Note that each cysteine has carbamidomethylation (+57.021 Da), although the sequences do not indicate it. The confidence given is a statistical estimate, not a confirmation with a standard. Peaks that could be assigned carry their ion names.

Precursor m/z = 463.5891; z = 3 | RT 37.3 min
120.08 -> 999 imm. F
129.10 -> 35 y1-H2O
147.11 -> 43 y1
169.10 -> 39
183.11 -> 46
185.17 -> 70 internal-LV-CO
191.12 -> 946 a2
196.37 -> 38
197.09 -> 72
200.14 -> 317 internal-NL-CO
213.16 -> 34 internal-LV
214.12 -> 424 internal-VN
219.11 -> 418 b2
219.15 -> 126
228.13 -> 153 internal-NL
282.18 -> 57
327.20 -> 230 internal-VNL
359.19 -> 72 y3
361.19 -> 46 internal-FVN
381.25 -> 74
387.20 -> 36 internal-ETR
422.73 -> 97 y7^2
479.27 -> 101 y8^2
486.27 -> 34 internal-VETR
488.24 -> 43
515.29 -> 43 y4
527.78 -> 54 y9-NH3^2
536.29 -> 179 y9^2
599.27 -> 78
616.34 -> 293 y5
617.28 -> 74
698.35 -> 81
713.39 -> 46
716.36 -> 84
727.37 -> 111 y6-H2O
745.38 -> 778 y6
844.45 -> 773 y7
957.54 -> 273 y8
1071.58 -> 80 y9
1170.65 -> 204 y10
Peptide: AFVNLVETRPDK (confident, 99%)
Elemental formula: C62H101N17O19; Monoisotopic mass: 1387.7460 Da; Precursor error: -0.4 ppm; Cleavages seen: 9 of 11; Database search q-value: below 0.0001; Species: Sordaria macrospora

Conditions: Sampled organism(s): Sordaria macrospora. Conditions of this sample: strain: R19027 (wild type); genotype: wild type; genome: PRJNA391581; material: mycelium; time: 7 days; medium: BMM liquid medium; method: trypsin digestion, pH 8. Enzyme used for proteolysis: trypsin.